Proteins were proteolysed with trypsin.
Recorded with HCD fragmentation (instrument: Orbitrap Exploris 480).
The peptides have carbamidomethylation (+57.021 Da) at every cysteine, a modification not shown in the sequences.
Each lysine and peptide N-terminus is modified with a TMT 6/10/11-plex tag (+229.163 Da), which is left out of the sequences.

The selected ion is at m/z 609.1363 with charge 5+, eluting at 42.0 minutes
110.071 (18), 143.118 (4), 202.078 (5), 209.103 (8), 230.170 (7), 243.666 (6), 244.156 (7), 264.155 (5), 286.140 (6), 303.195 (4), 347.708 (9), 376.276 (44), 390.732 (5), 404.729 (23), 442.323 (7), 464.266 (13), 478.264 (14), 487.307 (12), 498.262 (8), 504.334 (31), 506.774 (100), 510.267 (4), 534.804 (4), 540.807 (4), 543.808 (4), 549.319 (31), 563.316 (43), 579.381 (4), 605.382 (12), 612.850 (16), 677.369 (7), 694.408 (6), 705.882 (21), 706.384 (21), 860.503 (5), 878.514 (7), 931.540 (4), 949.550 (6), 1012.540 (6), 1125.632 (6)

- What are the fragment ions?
  y1 +K = 376.276; y2 +Q = 504.334; y3 +T = 605.382; y3++ = 303.195; y6 +TTA = 878.514; y7 +A = 949.550; y8++ +H = 543.808; b2 +VI = 442.323; b3 +H = 579.381; b4 +D = 694.408; b4++ = 347.708; b5++ +N = 404.729; b6++ +F = 478.264; b7 +G = 1012.540; b7++ = 506.774; b8 +I = 1125.632; b8++ = 563.316; b9++ +V = 612.850; b10++ +E = 677.369; b11++ +G = 705.882; y2-NH3 = 487.307; y2-NH3++ = 244.156; y6-H2O = 860.503; y7-H2O = 931.540; y8-H2O++ = 534.804; b7-NH3++ = 498.262; internal-HA = 209.103; internal-VEG = 286.140; immonium H = 110.071; tag ion = 230.170; b11++ M+1 = 706.384

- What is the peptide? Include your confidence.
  {"VIHDNFGIVEGLMTTVHATTATQK": "99%"}

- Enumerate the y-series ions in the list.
  y1, y2, y3, y6, y7 and y8.

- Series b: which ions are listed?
  b2, b3, b4, b5, b6, b7, b8, b9, b10 and b11.

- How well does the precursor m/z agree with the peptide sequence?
  The calculated m/z comes out at 609.1357, for an error of +1.0 ppm.

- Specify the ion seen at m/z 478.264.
  At m/z 478.264: b6++, corresponding to the first 6 residues (VIHDNF), charge 2+.